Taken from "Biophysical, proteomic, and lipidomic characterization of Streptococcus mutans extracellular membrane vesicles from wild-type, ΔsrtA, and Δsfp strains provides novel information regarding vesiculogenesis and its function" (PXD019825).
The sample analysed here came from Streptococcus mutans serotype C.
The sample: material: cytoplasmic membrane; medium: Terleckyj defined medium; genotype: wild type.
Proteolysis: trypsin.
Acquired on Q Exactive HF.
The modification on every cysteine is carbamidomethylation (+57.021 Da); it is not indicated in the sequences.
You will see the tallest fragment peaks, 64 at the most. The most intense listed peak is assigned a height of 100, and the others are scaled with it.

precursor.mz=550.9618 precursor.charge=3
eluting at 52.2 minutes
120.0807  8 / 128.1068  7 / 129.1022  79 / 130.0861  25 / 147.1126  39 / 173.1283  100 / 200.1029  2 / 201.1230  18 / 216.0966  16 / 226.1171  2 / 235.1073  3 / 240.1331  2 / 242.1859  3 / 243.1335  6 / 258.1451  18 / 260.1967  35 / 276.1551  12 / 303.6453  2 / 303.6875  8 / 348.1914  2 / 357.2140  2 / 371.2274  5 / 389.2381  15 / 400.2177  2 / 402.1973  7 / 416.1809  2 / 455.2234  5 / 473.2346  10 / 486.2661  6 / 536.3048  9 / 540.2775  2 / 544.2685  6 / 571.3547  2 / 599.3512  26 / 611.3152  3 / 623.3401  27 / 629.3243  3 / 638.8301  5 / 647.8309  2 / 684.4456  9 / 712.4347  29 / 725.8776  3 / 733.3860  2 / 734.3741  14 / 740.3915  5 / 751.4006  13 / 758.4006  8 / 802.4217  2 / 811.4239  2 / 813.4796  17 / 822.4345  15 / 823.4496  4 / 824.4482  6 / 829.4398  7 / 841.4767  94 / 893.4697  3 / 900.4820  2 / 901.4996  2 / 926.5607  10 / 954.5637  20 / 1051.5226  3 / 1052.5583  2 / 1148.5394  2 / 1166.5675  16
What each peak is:
- y1 +K, 147.1126
- y2 +E, 276.1551
- y3 +L, 389.2381
- y4 +F, 536.3048
- y5 +S, 623.3401
- y6 +Q, 751.4006
- y7 +A, 822.4345
- y8 +A, 893.4697
- y11 +N[Deamidated]GT, 1166.5675
- y12 2+ +K, 647.8309
- y14 2+ +GV, 725.8776
- b2 +TV, 201.1230
- b3 +G, 258.1451
- b4 +V, 357.2140
- b8, 758.4006
- b9 +A, 829.4398
- b10 +A, 900.4820
- y1-H2O, 129.1022
- y1-NH3, 130.0861
- y3-H2O, 371.2274
- y6-H2O, 733.3860
- y6-NH3, 734.3741
- y12-H2O 2+, 638.8301
- b3-H2O, 240.1331
- b8-H2O, 740.3915
- b9-H2O, 811.4239
- a2, 173.1283
- internal AQ, 200.1029
- internal QS, 216.0966
- internal SF, 235.1073
- internal LE, 243.1335
- internal SFL, 348.1914
- internal GVKN[Deamidated], 400.2177
- internal KN[Deamidated]GT, 402.1973
- imm(F), 120.0807
Assignment: TVGVKN[Deamidated]GTAAQSFLEK (90%)
PTMs: deamidation on N6 | Elemental formula: C72H119N19O25 | Calculated monoisotopic mass: 1649.8625 Da | Explained intensity: 60% | Cleavages seen: 12 of 15 | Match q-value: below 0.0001 | From protein: ABC transporter substrate-binding protein/permease (IGS65_004085, A0AAX1K5A2) | Protein positions: 134-149 | Protein's organism: Streptococcus mutans | Stretches of unproven order: T1-V2, N6-T8